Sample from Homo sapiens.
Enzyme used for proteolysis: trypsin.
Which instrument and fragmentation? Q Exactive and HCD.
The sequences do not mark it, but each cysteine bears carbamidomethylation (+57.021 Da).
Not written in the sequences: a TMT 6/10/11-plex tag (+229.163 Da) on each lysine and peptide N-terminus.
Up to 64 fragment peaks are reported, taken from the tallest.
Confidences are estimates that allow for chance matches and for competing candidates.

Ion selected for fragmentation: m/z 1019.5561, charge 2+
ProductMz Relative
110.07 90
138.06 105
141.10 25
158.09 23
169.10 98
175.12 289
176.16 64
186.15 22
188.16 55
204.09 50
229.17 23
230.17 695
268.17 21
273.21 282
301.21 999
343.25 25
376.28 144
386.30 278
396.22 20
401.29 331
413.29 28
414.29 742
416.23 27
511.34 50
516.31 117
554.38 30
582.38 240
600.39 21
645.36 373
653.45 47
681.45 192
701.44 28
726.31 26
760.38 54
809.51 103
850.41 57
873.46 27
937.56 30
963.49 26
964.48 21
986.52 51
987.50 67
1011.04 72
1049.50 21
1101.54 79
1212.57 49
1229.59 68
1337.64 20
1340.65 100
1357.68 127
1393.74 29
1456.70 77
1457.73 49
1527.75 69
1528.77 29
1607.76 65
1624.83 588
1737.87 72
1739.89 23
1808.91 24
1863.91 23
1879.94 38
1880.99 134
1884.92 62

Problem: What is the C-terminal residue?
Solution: Arginine, R.

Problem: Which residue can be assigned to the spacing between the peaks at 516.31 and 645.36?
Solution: A difference of 129.05 is observed; it matches glutamate (E), residue mass 129.04.

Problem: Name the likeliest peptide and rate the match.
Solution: ALPAVQQNNLDEDLIR - 99%

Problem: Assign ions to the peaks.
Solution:
y1	175.12
y3	401.29
y4	516.31
y5	645.36
y6	760.38
y7	873.46
y8	987.50
y9	1101.54
y10	1229.59
y11	1357.68
y13	1527.75
y14	1624.83
b1	301.21
b2	414.29
b3	511.34
b4	582.38
b5	681.45
b6	809.51
b7	937.56
b11	1393.74
y1-NH3	158.09
y10-NH3	1212.57
y11-NH3	1340.65
a1	273.21
a2	386.30
a5	653.45
prec-NH3++	1011.04
int(PA-CO)	141.10
int(PA)	169.10
int(PAV)	268.17
int(PAVQ)	396.22
tag ion	230.17

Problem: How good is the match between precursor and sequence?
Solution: The error is -4.0 ppm relative to the theoretical m/z of 1019.5602.

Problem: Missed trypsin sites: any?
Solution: Zero.

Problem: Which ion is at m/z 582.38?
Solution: The identity of the m/z 582.38 peak is b4: the first 4 residues (ALPA), charge 1+.

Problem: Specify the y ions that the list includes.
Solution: y1, y3, y4, y5, y6, y7, y8, y9, y10, y11, y13 and y14.